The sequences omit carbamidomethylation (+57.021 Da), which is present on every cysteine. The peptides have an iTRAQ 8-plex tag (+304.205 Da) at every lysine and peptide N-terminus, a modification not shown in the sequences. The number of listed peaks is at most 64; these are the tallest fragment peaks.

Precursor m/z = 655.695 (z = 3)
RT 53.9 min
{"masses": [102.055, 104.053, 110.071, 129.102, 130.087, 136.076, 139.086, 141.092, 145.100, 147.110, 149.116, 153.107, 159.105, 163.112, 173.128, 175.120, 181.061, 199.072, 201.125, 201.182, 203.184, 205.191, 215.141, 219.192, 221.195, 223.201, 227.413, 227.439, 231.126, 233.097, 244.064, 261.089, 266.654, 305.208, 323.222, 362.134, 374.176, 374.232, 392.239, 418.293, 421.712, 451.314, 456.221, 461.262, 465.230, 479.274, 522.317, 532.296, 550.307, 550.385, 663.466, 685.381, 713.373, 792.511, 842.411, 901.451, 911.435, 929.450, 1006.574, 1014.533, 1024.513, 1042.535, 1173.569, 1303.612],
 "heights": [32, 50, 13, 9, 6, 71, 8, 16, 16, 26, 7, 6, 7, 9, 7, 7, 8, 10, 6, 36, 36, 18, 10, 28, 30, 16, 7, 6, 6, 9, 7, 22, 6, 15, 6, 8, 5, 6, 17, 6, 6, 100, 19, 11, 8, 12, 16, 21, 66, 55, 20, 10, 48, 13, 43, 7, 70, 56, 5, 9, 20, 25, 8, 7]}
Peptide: SSAYESLMEIVK
Match confidence: very strong
Other contenders: nothing close
Modifications: only the fixed ones | Molecular formula: C73[13C]14H145N19[15N]2O27S | Share of listed intensity explained: 64% | Cleavages seen: 11 of 11 | Protein: Importin subunit beta-1 (KPNB1, A0A452ENC7) | Residues: 526-537 | Taxon: Capra hircus | Neutral mass: 1964.063 Da | Residues whose order the peaks leave open: none
Matched peaks: {"y1": 451.31, "y2": 550.39, "y3": 663.47, "y4": 792.51, "b1": 392.24, "b2": 479.27, "b3": 550.31, "b4": 713.37, "b5": 842.41, "b6": 929.45, "b7": 1042.54, "b8": 1173.57, "b2-H2O": 461.26, "b3-H2O": 532.30, "b6-H2O": 911.44, "b7-H2O": 1024.51, "a3": 522.32, "a4": 685.38, "a6": 901.45, "a7": 1014.53, "internal ME": 261.09, "immonium E": 102.06, "immonium M": 104.05, "immonium Y": 136.08, "cleaved tag": 305.21}

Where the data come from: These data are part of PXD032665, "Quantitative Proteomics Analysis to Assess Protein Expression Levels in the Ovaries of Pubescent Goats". Sample from Capra hircus. Proteins were cut into peptides with trypsin. Data acquired on Q Exactive HF.